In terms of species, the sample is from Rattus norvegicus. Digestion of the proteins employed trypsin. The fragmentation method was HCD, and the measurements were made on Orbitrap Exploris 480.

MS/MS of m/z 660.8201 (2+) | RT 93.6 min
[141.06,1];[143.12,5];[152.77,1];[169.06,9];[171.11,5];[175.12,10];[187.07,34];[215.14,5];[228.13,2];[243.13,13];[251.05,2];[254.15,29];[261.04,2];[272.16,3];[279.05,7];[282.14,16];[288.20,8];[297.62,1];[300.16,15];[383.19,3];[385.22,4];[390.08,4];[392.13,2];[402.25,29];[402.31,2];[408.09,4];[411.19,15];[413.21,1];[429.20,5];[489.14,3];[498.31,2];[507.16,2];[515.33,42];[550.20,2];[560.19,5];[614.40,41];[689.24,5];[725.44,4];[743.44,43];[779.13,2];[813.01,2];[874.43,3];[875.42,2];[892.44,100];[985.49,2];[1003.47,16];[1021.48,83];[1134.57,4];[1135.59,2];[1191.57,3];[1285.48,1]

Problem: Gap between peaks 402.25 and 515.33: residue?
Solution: Difference 113.08, in line with leucine or isoleucine (L/I) (residue mass 113.08).

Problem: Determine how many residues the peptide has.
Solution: Peptide length = 11 residues.

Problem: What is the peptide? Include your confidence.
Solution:
  EGIEC[Methylthio]EVINLR, probability 99%

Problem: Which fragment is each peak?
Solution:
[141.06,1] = ?;[143.12,5] = internal-GI-CO;[152.77,1] = ?;[169.06,9] = b2-H2O;[171.11,5] = internal-GI;[175.12,10] = y1;[187.07,34] = b2;[215.14,5] = internal-IE-CO;[228.13,2] = internal-IN;[243.13,13] = internal-IE;[251.05,2] = internal-EC[Methylthio]-CO;[254.15,29] = ?;[261.04,2] = internal-EC[Methylthio]-H2O;[272.16,3] = a3;[279.05,7] = internal-EC[Methylthio];[282.14,16] = b3-H2O;[288.20,8] = y2;[297.62,1] = ?;[300.16,15] = b3;[383.19,3] = ?;[385.22,4] = y3-NH3;[390.08,4] = internal-EC[Methylthio]E-H2O;[392.13,2] = internal-IEC[Methylthio];[402.25,29] = y3;[402.31,2] = ?;[408.09,4] = internal-EC[Methylthio]E;[411.19,15] = b4-H2O;[413.21,1] = ?;[429.20,5] = b4;[489.14,3] = ?;[498.31,2] = y4-NH3;[507.16,2] = internal-EC[Methylthio]EV;[515.33,42] = y4;[550.20,2] = ?;[560.19,5] = b5-H2O;[614.40,41] = y5;[689.24,5] = ?;[725.44,4] = y6-H2O;[743.44,43] = y6;[779.13,2] = ?;[813.01,2] = ?;[874.43,3] = y7-H2O;[875.42,2] = ?;[892.44,100] = y7;[985.49,2] = ?;[1003.47,16] = y8-H2O;[1021.48,83] = y8;[1134.57,4] = y9;[1135.59,2] = ?;[1191.57,3] = ?;[1285.48,1] = ?

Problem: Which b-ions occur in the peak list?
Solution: b2, b3 and b4.

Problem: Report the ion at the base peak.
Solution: The peak at m/z 892.44 is the ion y7, which here means the last 7 residues (CEVINLR), charge 1+.

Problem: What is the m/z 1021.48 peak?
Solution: m/z 1021.48, ion y8, the last 8 residues (ECEVINLR), charge 1+.

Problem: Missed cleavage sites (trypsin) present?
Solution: Missed cleavages: none.